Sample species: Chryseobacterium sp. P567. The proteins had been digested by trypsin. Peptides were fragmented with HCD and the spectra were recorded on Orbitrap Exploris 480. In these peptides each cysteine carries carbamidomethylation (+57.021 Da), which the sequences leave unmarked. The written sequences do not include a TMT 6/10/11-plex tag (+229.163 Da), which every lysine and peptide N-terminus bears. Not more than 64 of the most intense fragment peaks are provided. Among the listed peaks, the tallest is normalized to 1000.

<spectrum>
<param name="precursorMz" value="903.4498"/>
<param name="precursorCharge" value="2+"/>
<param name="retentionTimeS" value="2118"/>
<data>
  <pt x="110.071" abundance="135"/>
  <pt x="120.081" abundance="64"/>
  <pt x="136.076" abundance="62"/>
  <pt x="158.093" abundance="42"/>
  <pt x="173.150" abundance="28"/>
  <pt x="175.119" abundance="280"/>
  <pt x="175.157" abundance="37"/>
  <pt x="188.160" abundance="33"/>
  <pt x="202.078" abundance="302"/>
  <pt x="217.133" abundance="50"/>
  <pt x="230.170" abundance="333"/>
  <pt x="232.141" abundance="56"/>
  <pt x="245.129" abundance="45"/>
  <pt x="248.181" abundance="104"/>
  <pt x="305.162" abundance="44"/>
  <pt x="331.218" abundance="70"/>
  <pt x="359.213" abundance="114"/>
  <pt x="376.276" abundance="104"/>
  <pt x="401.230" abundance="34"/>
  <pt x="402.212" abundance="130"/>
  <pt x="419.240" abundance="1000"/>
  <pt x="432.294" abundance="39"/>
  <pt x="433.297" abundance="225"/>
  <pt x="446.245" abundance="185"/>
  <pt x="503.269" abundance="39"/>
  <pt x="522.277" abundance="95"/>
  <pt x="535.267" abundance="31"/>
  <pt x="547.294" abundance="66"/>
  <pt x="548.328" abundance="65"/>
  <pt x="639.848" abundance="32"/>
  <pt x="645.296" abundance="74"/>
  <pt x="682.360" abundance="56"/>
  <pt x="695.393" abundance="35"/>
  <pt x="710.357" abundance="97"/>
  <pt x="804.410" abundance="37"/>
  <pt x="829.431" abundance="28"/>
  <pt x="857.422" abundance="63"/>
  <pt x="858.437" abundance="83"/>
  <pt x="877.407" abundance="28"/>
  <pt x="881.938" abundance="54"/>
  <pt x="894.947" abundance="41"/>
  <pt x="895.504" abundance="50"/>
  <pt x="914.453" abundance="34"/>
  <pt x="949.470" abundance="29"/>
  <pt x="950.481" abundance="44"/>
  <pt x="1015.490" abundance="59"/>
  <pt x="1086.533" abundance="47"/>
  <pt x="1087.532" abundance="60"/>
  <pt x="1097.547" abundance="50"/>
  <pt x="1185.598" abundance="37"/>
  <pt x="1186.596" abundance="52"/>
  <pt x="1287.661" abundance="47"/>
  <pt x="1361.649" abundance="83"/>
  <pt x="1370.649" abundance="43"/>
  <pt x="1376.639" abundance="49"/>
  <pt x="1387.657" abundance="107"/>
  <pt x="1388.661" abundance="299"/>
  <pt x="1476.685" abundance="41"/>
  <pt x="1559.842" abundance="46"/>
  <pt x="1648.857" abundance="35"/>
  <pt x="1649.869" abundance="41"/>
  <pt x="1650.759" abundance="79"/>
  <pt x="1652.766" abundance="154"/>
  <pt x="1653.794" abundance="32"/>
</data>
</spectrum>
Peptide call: TDTYFGTAVSDPFR, confident, 99%
Mods: only the fixed ones
Monoisotopic mass: 1804.8835 Da
Error: +0.9 ppm
Explained intensity: 52%
Cleavages seen: 11 of 13
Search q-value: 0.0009
Neutral mass: 1804.885 Da
Specificity: one end was not made by the enzyme
Stretches of unproven order: S10-D11, P12-F13
Peak annotations: immonium F at 120.081, immonium Y at 136.076, y1-17 at 158.093, y1 at 175.119, int(PF-28) at 217.133, tag ion at 230.170, int(PF) at 245.129, y2-17 at 305.162, b1 at 331.218, y3-18 at 401.230, y3-17 at 402.212, y3 at 419.240, b2 at 446.245, b3 at 547.294, a4 at 682.360, b4 at 710.357, a5 at 829.431, b5 at 857.422, b6 at 914.453, y9 at 949.470, b7 at 1015.490, b8 at 1086.533, b8 iso1 at 1087.532, b9 at 1185.598, b9 iso1 at 1186.596, b11 at 1387.657